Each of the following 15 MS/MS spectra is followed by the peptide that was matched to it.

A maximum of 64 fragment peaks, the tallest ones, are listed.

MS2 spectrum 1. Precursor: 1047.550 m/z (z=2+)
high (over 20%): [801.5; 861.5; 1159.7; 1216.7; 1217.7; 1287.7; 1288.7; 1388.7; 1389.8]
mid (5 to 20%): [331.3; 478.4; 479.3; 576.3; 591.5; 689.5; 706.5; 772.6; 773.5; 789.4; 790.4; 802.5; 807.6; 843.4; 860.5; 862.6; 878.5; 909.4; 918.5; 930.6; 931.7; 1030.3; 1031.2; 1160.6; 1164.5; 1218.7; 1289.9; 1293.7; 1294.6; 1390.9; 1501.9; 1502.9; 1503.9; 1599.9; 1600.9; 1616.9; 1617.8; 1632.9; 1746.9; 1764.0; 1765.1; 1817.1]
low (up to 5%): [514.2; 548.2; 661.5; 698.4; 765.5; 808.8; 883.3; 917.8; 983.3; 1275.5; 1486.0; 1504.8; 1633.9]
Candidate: YLANMLTAGNDEPIIFALK
Probability correct: 99%
Other possibilities: none found
Share of listed intensity explained: 78%; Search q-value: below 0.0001; Neutral mass: 2093.085 Da; Stretches of unproven order: Y1-N4, N10-D11, P13-I14, A17-K19
Fragment ions: 331.3 = y3, 478.4 = y4, 591.5 = y5, 801.5 = y7, 930.6 = y8, 1159.7 = y10, 1216.7 = y11, 1287.7 = y12, 1388.7 = y13, 1501.9 = y14, 1632.9 = y15, 706.5 = b6, 807.6 = b7, 878.5 = b8, 1164.5 = b11, 1293.7 = b12, 1616.9 = b15, 1764.0 = b16, 576.3 = b5-NH3, 689.5 = b6-NH3, 789.4 = b7-H2O, 790.4 = b7-NH3, 860.5 = b8-H2O, 861.5 = b8-NH3, 918.5 = b9-NH3, 1275.5 = b12-H2O, 1599.9 = b15-NH3, 1817.1 = b17-H2O, 802.5 = y7 isotope, 862.6 = b8-NH3 isotope, 931.7 = y8 isotope, 1160.6 = y10 isotope, 1217.7 = y11 isotope, 1288.7 = y12 isotope, 1294.6 = b12 isotope, 1389.8 = y13 isotope, 1600.9 = b15-NH3 isotope, 1633.9 = y15 isotope, 1765.1 = b16 isotope

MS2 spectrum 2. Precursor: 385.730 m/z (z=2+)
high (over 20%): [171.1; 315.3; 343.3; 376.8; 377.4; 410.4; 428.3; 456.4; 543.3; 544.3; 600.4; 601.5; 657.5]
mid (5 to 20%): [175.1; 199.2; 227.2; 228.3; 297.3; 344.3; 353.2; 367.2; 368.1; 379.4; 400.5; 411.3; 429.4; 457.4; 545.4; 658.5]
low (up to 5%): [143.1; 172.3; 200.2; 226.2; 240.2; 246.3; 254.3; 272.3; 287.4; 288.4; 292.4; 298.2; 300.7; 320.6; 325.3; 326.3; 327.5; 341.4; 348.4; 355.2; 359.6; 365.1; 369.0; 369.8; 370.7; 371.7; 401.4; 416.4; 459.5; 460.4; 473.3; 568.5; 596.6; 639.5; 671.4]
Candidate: LGGSLPAR
Probability correct: 99%
Other possibilities: none found
Share of listed intensity explained: 74%; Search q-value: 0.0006; Neutral mass: 769.445 Da; Stretches of unproven order: none
Fragment ions: 175.1 = y1, 246.3 = y2, 343.3 = y3, 456.4 = y4, 543.3 = y5, 272.3 = y5++, 600.4 = y6, 300.7 = y6++, 657.5 = y7, 171.1 = b2, 228.3 = b3, 315.3 = b4, 428.3 = b5, 325.3 = y3-H2O, 639.5 = y7-H2O, 297.3 = b4-H2O, 410.4 = b5-H2O, 143.1 = a2, 376.8 = p-H2O++, 411.3 = b5-H2O isotope, 429.4 = b5 isotope, 457.4 = y4 isotope, 601.5 = y6 isotope, 658.5 = y7 isotope

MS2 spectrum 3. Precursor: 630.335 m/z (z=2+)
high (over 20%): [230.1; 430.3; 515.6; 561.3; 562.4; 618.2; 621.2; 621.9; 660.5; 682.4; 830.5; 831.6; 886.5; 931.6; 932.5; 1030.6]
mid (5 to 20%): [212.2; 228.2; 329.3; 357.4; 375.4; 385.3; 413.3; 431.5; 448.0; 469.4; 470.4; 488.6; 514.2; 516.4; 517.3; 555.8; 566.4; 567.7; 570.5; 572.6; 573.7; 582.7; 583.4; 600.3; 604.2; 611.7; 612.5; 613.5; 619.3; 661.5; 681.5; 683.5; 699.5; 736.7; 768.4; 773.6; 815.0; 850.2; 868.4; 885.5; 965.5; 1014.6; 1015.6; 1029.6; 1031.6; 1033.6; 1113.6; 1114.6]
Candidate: DNVTGLVWEVK
Probability correct: 99%
Other possibilities: none found
Share of listed intensity explained: 66%; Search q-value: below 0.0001; Neutral mass: 1258.655 Da; Stretches of unproven order: D1-N2
Fragment ions: 375.4 = y3, 561.3 = y4, 660.5 = y5, 773.6 = y6, 830.5 = y7, 931.6 = y8, 1030.6 = y9, 230.1 = b2, 329.3 = b3, 430.3 = b4, 600.3 = b6, 699.5 = b7, 885.5 = b8, 1014.6 = b9, 1113.6 = b10, 228.2 = y2-H2O, 357.4 = y3-H2O, 212.2 = b2-H2O, 413.3 = b4-NH3, 469.4 = b5-H2O, 583.4 = b6-NH3, 681.5 = b7-H2O, 682.4 = b7-NH3, 868.4 = b8-NH3, 621.2 = p-H2O++, 431.5 = b4 isotope, 562.4 = y4 isotope, 661.5 = y5 isotope, 683.5 = b7-NH3 isotope, 831.6 = y7 isotope, 932.5 = y8 isotope, 1031.6 = y9 isotope, 1114.6 = b10 isotope

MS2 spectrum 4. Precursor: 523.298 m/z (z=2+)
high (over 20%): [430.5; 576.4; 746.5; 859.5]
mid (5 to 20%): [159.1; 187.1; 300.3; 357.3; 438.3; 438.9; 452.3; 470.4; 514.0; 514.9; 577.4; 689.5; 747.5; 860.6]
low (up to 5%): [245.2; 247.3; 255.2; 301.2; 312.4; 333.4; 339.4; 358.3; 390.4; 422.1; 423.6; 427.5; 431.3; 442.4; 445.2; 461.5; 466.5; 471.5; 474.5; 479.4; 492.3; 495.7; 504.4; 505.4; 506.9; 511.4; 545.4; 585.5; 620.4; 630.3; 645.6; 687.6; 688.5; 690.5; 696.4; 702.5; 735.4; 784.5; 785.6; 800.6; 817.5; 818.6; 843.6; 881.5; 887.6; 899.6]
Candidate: SVLGIDNTVK
Probability correct: 99%
Other possibilities: none found
Share of listed intensity explained: 72%; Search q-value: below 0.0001; Neutral mass: 1044.581 Da; Stretches of unproven order: S1-V2, N7-T8
Fragment ions: 461.5 = y4, 576.4 = y5, 689.5 = y6, 746.5 = y7, 859.5 = y8, 430.5 = y8++, 187.1 = b2, 300.3 = b3, 357.3 = b4, 470.4 = b5, 800.6 = b8, 899.6 = b9, 339.4 = b4-H2O, 452.3 = b5-H2O, 881.5 = b9-H2O, 159.1 = a2, 442.4 = a5, 471.5 = b5 isotope, 577.4 = y5 isotope, 690.5 = y6 isotope, 747.5 = y7 isotope, 860.6 = y8 isotope

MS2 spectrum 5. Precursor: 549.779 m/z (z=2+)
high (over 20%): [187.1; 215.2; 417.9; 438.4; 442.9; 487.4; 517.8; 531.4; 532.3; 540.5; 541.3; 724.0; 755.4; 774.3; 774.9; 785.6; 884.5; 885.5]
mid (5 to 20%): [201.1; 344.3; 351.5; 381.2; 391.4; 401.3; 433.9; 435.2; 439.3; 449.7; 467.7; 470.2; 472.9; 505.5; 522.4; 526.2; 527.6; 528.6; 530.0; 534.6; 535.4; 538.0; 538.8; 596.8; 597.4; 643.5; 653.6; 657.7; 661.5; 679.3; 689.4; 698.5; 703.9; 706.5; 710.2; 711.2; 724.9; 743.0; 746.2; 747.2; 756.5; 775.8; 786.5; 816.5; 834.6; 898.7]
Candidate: TLEGFLGM[Oxidation]SK
Probability correct: 99%
Other possibilities: none found
Share of listed intensity explained: 40%; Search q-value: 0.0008; Neutral mass: 1097.543 Da; Stretches of unproven order: T1-L2, F5-L6, M8-K10
Fragment ions: 381.2 = y3, 438.4 = y4, 698.5 = y6, 755.4 = y7, 884.5 = y8, 442.9 = y8++, 215.2 = b2, 344.3 = b3, 401.3 = b4, 661.5 = b6, 187.1 = a2, 540.5 = p-H2O++, 439.3 = y4 isotope, 756.5 = y7 isotope, 885.5 = y8 isotope

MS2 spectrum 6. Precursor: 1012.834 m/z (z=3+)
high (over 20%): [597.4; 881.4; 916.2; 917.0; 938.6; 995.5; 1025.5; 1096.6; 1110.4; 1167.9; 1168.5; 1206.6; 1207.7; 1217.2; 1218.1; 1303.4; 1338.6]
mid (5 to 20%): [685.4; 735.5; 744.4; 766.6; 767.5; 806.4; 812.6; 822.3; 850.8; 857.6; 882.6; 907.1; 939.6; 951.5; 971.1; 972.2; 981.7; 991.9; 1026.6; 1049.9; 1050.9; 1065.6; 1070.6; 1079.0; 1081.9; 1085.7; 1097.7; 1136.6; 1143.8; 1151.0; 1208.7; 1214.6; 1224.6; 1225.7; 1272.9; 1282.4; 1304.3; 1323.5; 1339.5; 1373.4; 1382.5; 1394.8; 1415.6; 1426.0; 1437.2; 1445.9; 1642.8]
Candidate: DM[Oxidation]SLFKPEELPPELGLQASGDYQLSQK
Probability correct: 99%
Other possibilities: none found
Share of listed intensity explained: 42%; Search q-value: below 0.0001; Neutral mass: 3035.480 Da; Stretches of unproven order: D1-L10, P11-L14, Y22-L24, S25-Q26
Fragment ions: 766.6 = y6, 881.4 = y7, 938.6 = y8, 1025.5 = y9, 1096.6 = y10, 1224.6 = y11, 1394.8 = y13, 916.2 = y17++, 1206.6 = b10, 1642.8 = b14, 822.3 = b14++, 850.8 = b15++, 971.1 = b17++, 1338.6 = b24++, 1445.9 = b26++, 1065.6 = a9, 907.1 = b16++ or y17-H2O++, 882.6 = y7 isotope, 939.6 = y8 isotope, 1026.6 = y9 isotope, 1097.7 = y10 isotope, 1207.7 = b10 isotope, 1225.7 = y11 isotope

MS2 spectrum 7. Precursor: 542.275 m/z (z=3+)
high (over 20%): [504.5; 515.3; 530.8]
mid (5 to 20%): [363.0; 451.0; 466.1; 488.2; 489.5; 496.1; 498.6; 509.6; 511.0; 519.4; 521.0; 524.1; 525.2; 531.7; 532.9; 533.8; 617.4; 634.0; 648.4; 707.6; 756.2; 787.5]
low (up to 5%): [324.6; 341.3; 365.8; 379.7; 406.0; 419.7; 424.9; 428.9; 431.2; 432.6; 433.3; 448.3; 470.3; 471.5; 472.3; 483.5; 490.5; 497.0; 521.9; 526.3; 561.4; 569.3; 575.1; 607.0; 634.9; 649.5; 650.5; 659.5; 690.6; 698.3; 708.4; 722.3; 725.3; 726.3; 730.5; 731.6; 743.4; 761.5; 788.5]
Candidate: NPM[Oxidation]TQHLGLENAGVK
Probability correct: 99%
Other possibilities: none found
Share of listed intensity explained: 37%; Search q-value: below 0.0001; Neutral mass: 1623.803 Da; Stretches of unproven order: T4-Q5, N11-K15
Fragment ions: 488.2 = y5, 617.4 = y6, 730.5 = y7, 787.5 = y8, 451.0 = y9++, 519.4 = y10++, 634.0 = y12++, 707.6 = y13++, 504.5 = y14+++, 725.3 = b6, 726.3 = b6 isotope, 788.5 = y8 isotope

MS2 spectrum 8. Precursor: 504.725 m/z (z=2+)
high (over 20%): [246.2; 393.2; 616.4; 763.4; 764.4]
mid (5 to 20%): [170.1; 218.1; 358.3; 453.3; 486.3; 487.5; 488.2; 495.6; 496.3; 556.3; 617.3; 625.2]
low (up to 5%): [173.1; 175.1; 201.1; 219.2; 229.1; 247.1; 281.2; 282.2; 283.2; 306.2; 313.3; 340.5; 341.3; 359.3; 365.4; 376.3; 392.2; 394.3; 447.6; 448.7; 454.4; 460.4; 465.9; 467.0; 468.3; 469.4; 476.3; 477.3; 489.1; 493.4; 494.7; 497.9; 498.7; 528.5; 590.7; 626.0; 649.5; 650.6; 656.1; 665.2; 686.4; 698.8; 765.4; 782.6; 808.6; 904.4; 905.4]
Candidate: NMFYFMR
Probability correct: 99%
Other possibilities: none found
Share of listed intensity explained: 64%; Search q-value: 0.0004; Neutral mass: 1007.435 Da; Stretches of unproven order: N1-M2
Fragment ions: 175.1 = y1, 306.2 = y2, 453.3 = y3, 616.4 = y4, 763.4 = y5, 246.2 = b2, 393.2 = b3, 556.3 = b4, 229.1 = b2-NH3, 376.3 = b3-NH3, 686.4 = b5-NH3, 218.1 = a2, 495.6 = p-H2O++, 394.3 = b3 isotope, 454.4 = y3 isotope, 617.3 = y4 isotope, 764.4 = y5 isotope

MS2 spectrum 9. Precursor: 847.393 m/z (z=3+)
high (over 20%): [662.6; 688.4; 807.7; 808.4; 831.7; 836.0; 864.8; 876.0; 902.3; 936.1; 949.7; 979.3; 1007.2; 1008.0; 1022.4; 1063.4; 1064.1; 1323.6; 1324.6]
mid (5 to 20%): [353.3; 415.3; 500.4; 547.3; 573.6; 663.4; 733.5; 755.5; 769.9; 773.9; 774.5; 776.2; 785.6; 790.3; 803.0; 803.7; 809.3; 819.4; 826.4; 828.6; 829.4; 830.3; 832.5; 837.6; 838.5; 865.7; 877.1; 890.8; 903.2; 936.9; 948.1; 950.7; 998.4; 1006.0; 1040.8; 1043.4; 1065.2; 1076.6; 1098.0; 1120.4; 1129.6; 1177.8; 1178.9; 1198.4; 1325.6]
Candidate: GEDIIDFGM[Oxidation]GNPDQPTPDHIVEK
Probability correct: 90%
Other possibilities: none found
Share of listed intensity explained: 29%; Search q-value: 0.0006; Neutral mass: 2539.157 Da; Stretches of unproven order: G8-M9, G10-N11, P12-T16, P17-K23
Fragment ions: 837.6 = y7, 688.4 = y12++, 773.9 = y14++, 876.0 = y16++, 949.7 = y17++, 1007.2 = y18++, 1063.4 = y19++, 1120.4 = y20++, 1177.8 = y21++, 785.6 = y21+++, 828.6 = y22+++, 415.3 = b4, 790.3 = b7, 829.4 = b8-H2O, 819.4 = y7-H2O or a8

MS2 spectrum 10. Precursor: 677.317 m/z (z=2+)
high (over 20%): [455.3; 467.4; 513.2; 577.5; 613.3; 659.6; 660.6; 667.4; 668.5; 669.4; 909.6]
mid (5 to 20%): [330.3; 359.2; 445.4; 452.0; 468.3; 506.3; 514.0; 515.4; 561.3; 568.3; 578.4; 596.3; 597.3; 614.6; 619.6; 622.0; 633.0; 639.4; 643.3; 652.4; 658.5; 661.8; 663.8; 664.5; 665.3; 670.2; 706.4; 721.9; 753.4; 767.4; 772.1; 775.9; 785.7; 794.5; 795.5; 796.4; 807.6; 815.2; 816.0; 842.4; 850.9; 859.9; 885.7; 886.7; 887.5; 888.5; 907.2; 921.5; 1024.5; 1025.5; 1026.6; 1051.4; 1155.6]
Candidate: SLEDNKAEYER
Probability correct: 99%
Other possibilities: none found
Share of listed intensity explained: 40%; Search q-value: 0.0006; Neutral mass: 1352.619 Da; Stretches of unproven order: S1-L2, Y9-R11
Fragment ions: 467.4 = y3, 596.3 = y4, 667.4 = y5, 795.5 = y6, 909.6 = y7, 455.3 = y7++, 1024.5 = y8, 577.5 = y9++, 330.3 = b3, 445.4 = b4, 668.5 = p-H2O++, 468.3 = y3 isotope, 796.4 = y6 isotope, 1025.5 = y8 isotope

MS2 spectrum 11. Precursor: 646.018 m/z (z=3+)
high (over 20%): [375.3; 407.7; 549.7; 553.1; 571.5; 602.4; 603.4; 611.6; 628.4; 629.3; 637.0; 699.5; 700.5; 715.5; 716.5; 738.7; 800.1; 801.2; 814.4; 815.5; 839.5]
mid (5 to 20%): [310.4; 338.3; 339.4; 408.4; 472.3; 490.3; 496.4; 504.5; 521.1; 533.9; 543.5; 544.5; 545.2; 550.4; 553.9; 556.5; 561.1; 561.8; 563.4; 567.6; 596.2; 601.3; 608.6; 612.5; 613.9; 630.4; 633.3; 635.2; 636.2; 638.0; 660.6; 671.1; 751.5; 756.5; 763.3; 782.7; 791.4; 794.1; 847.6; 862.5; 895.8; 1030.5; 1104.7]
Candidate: [Gln->pyro-Glu]-QIISNGGGEPSVVLNEVIK
Probability correct: 99%
Other possibilities: none found
Share of listed intensity explained: 40%; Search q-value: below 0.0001; Neutral mass: 1935.032 Da; Stretches of unproven order: Q1-I3, P10-V12, N15-I18
Fragment ions: 602.4 = y5, 715.5 = y6, 814.4 = y7, 549.7 = y10++, 613.9 = y11++, 671.1 = y13++, 699.5 = y14++, 756.5 = y15++, 800.1 = y16++, 338.3 = b3, 596.2 = b6, 561.8 = b12++, 611.6 = b13++, 895.8 = b18++, 553.1 = b12-H2O++, 603.4 = y5 isotope

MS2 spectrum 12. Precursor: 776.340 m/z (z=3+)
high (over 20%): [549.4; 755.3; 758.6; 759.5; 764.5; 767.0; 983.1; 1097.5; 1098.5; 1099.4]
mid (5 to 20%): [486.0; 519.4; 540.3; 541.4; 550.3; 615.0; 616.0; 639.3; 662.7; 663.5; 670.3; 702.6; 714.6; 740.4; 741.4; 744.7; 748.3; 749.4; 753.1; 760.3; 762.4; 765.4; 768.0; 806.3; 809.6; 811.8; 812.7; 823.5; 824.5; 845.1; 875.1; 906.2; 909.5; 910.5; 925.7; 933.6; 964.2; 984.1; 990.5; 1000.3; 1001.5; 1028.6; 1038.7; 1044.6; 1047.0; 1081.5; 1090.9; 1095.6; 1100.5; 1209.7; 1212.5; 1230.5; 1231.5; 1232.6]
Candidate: M[Oxidation]SQFEALM[Oxidation]EMPPFEDHVEK
Probability correct: 95%
Other possibilities: none found
Share of listed intensity explained: 40%; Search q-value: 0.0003; Neutral mass: 2325.998 Da; Stretches of unproven order: M1-S2, M8-E9, P12-K19
Fragment ions: 1000.3 = y8, 1097.5 = y9, 549.4 = y9++, 615.0 = y10++, 753.1 = y12++, 809.6 = y13++, 845.1 = y14++, 909.5 = y15++, 983.1 = y16++, 1047.0 = y17++, 639.3 = b5, 823.5 = b7, 1230.5 = b10, 806.3 = b7-NH3, 1212.5 = b10-H2O, 1090.9 = b18++ or y18++, 1001.5 = y8 isotope, 1098.5 = y9 isotope

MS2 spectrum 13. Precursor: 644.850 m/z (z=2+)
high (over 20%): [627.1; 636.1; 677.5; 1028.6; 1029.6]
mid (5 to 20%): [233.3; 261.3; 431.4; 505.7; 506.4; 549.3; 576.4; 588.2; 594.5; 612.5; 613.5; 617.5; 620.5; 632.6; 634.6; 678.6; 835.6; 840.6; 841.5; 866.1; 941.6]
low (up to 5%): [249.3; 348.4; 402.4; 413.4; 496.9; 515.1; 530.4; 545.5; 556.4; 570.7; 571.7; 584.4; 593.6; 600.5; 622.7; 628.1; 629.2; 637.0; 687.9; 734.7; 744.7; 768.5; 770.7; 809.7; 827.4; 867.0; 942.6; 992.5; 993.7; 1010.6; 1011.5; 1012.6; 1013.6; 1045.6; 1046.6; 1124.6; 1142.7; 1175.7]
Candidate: IFSTYGAFAALK
Probability correct: 99%
Other possibilities: none found
Share of listed intensity explained: 53%; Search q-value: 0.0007; Neutral mass: 1287.685 Da; Stretches of unproven order: A9-L11
Fragment ions: 402.4 = y4, 549.3 = y5, 620.5 = y6, 677.5 = y7, 840.6 = y8, 941.6 = y9, 1028.6 = y10, 1175.7 = y11, 261.3 = b2, 612.5 = b5, 1142.7 = b11, 1010.6 = y10-H2O, 431.4 = b4-H2O, 1124.6 = b11-H2O, 233.3 = a2, 584.4 = a5, 636.1 = p-H2O++, 613.5 = b5 isotope, 678.6 = y7 isotope, 841.5 = y8 isotope, 942.6 = y9 isotope

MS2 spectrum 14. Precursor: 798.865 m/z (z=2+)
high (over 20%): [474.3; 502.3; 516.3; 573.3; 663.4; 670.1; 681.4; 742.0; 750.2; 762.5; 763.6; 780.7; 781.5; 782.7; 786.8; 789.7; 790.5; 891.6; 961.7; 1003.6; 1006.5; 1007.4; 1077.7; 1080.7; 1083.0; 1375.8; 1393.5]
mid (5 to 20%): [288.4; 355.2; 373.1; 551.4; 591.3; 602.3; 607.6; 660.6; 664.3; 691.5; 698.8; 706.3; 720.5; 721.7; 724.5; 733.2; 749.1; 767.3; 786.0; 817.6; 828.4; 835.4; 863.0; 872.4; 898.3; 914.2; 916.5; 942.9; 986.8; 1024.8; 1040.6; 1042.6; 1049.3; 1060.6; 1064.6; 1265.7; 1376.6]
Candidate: EENFADEVM[Oxidation]AQIKG
Probability correct: 99%
Other possibilities: none found
Share of listed intensity explained: 41%; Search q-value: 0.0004; Neutral mass: 1595.715 Da; Stretches of unproven order: A10-I12, K13-G14
Fragment ions: 516.3 = y5, 663.4 = y6, 762.5 = y7, 891.6 = y8, 1006.5 = y9, 1077.7 = y10, 670.1 = y12++, 373.1 = b3, 591.3 = b5, 706.3 = b6, 835.4 = b7, 1393.5 = b12, 1060.6 = y10-NH3, 355.2 = b3-H2O, 502.3 = b4-H2O, 573.3 = b5-H2O, 916.5 = b8-H2O, 1375.8 = b12-H2O, 789.7 = p-H2O++, 664.3 = y6 isotope, 1007.4 = y9 isotope

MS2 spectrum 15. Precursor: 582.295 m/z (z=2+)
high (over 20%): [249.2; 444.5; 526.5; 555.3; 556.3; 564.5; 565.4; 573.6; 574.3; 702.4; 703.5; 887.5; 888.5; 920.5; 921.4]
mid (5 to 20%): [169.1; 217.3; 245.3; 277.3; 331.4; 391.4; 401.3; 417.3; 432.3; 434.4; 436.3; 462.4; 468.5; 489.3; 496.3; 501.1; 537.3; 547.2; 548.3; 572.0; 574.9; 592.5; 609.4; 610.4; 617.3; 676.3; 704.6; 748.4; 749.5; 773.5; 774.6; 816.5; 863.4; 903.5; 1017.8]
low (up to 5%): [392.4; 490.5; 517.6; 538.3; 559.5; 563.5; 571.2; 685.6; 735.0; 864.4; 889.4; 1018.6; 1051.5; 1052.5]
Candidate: YLNAFPSSHK
Probability correct: 99%
Other possibilities: none found
Share of listed intensity explained: 48%; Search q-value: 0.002; Neutral mass: 1162.575 Da; Stretches of unproven order: Y1-L2, P6-K10
Fragment ions: 555.3 = y5, 702.4 = y6, 773.5 = y7, 887.5 = y8, 444.5 = y8++, 277.3 = b2, 391.4 = b3, 462.4 = b4, 609.4 = b5, 537.3 = y5-H2O, 592.5 = b5-NH3, 863.4 = b8-NH3, 249.2 = a2, 434.4 = a4, 573.6 = p-H2O++, 392.4 = b3 isotope, 556.3 = y5 isotope, 703.5 = y6 isotope, 774.6 = y7 isotope, 888.5 = y8 isotope

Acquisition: Species listed for the study: Bathymodiolus thermophilus and Bathymodiolus azoricus. Sample conditions: material: gill tissue. The digestion used trypsin. The fragment scans are low resolution (about ±0.5 m/z).